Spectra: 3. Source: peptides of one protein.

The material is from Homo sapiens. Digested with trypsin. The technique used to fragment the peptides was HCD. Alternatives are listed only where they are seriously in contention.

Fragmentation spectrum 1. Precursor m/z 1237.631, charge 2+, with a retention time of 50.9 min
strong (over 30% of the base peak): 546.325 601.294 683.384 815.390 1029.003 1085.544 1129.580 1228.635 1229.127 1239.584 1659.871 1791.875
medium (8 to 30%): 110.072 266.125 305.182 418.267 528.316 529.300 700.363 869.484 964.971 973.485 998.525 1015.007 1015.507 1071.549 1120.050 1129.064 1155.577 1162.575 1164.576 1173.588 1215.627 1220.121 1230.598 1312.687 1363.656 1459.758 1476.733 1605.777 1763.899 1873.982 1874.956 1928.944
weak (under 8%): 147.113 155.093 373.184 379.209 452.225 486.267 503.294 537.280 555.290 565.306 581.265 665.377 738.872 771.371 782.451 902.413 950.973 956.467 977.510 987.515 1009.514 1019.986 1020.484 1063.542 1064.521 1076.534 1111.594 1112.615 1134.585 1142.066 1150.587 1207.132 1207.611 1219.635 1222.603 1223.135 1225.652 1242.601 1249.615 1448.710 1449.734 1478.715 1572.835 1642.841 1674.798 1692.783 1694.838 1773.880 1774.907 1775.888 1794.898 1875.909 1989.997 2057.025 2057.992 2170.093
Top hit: TDRLDVDSLFSNIESVHQISAK, probability 99%
Peak identities: [(110.072, "Imm-H"), (147.113, "y1+"), (266.125, "internal HQ"), (305.182, "y3+"), (373.184, "b3+"), (379.209, "internal HQI"), (418.267, "y4+"), (452.225, "internal SVHQ"), (486.267, "b4+"), (528.316, "y5-H2O+"), (529.300, "y5-NH3+"), (546.325, "y5+"), (601.294, "b5+"), (665.377, "y6-H2O+"), (683.384, "y6+"), (700.363, "b6+"), (738.872, "b13++"), (782.451, "y7+"), (815.390, "b7+"), (869.484, "y8+"), (902.413, "b8+"), (956.467, "b17-NH3++"), (964.971, "b17++"), (987.515, "a9+"), (998.525, "y9+"), (1015.507, "b9+"), (1019.986, "b18-H2O++"), (1020.484, "b18-NH3++"), (1029.003, "b18++"), (1076.534, "b19-H2O++"), (1085.544, "b19++"), (1120.050, "b20-H2O++"), (1129.064, "b20++"), (1134.585, "a10+"), (1155.577, "b21-H2O++"), (1162.575, "b10+"), (1164.576, "b21++"), (1225.652, "y11+"), (1228.635, "prec-H2O++"), (1229.127, "prec-NH3++"), (1249.615, "b11+"), (1312.687, "y12+"), (1363.656, "b12+"), (1459.758, "y13+"), (1476.733, "b13+"), (1572.835, "y14+"), (1605.777, "b14+"), (1642.841, "y15-NH3+"), (1659.871, "y15+"), (1674.798, "b15-H2O+"), (1773.880, "b16-H2O+"), (1774.907, "y16+"), (1791.875, "b16+"), (1873.982, "y17+"), (1928.944, "b17+"), (2170.093, "b19+")]

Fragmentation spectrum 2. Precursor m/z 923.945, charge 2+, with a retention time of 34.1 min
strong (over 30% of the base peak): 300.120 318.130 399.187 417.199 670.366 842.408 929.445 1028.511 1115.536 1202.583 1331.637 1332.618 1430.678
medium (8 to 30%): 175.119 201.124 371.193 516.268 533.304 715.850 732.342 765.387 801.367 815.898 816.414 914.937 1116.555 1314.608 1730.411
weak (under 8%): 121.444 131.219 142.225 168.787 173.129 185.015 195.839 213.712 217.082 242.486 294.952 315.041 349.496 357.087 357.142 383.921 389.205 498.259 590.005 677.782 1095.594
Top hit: TDTVVESSVSGDHSGTLR, probability 99%
Peak identities: [(173.129, "internal TV-CO"), (175.119, "y1+"), (201.124, "internal TV"), (217.082, "b2+"), (300.120, "b3-H2O+"), (318.130, "b3+"), (389.205, "a4+"), (399.187, "b4-H2O+"), (417.199, "b4+"), (498.259, "b5-H2O+"), (516.268, "b5+"), (533.304, "y5+"), (670.366, "y6+"), (715.850, "y14++"), (732.342, "b7+"), (765.387, "y15++"), (801.367, "b8-H2O+"), (815.898, "y16++"), (842.408, "y8+"), (914.937, "prec-H2O++"), (929.445, "y9+"), (1028.511, "y10+"), (1115.536, "y11+"), (1202.583, "y12+"), (1314.608, "y13-NH3+"), (1331.637, "y13+"), (1430.678, "y14+")]

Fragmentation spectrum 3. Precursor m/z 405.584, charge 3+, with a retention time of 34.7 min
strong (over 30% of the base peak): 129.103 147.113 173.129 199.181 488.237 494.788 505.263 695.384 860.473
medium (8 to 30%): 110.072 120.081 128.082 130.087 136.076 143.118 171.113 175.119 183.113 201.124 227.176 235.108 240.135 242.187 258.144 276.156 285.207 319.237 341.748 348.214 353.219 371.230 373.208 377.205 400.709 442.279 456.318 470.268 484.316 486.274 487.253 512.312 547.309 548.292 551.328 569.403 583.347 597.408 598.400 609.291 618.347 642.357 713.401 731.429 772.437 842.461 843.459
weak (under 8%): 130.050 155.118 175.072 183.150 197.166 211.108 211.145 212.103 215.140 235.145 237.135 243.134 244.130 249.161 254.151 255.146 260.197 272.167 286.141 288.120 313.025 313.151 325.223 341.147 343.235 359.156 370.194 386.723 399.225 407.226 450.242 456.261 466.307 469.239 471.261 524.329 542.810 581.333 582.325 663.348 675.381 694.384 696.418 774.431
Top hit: IIKELIQTEK, probability 99%
Peak identities: [(129.103, "y1-H2O+"), (130.087, "y1-NH3+"), (147.113, "y1+"), (199.181, "a2+"), (227.176, "b2+"), (244.130, "y4-H2O++"), (258.144, "y2-H2O+"), (276.156, "y2+"), (341.147, "internal QTE-H2O"), (353.219, "internal IKE-H2O"), (359.156, "internal QTE"), (371.230, "internal IKE"), (377.205, "y3+"), (456.318, "a4+"), (466.307, "b4-H2O+"), (484.316, "b4+"), (486.274, "y8-NH3++"), (487.253, "y4-H2O+"), (488.237, "y4-NH3+"), (494.788, "y8++"), (505.263, "y4+"), (551.328, "y9++"), (618.347, "y5+"), (731.429, "y6+"), (842.461, "y7-H2O+"), (860.473, "y7+")]

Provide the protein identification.
Rho guanine nucleotide exchange factor 38 (ARHGEF38, Q9NXL2).

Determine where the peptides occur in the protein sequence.
TDTVVESSVSGDHSGTLR (34-51), IIKELIQTEK (98-107), TDRLDVDSLFSNIESVHQISAK (129-150).

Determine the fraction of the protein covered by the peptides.
The peptides cover 50 of the 777 residues, i.e. 6%.